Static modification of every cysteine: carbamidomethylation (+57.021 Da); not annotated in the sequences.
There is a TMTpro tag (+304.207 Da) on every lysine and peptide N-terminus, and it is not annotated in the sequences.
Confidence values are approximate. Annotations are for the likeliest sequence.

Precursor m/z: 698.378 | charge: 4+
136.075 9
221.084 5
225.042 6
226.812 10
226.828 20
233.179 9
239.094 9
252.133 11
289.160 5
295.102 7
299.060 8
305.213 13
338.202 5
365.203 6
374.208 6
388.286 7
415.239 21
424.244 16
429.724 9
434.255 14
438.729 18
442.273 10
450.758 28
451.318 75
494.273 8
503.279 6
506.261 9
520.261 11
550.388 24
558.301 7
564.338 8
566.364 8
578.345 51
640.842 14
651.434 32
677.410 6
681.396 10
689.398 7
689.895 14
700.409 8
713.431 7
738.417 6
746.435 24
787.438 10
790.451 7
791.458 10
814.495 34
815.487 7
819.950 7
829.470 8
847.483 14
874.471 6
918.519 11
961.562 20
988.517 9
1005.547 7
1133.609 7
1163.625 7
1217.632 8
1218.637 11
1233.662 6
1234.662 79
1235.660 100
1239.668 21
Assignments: 136.075: immonium Y | 305.213: cleaved tag | 365.203: b4-H2O++ | 374.208: b4++ | 429.724: b5-H2O++ | 438.729: b5++ | 442.273: b1+ | 451.318: y1+ | 520.261: b6++ | 681.396: y6++ | 738.417: y7++ | 819.950: y8++
Best match: HFASEYIYNAYKDEK
Conf.: 0.99
Elemental formula: C111[13C]21H195N23[15N]6O36
Intensity explained: 18%
Bond coverage: 8 of 14
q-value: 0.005
Measured neutral mass: 2789.483 Da
Specificity: one end was not made by the enzyme
Residues whose order the peaks leave open: F2-S4, A10-E14

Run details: Protein digestion was performed with trypsin. The peptides were measured on Orbitrap Fusion Lumos.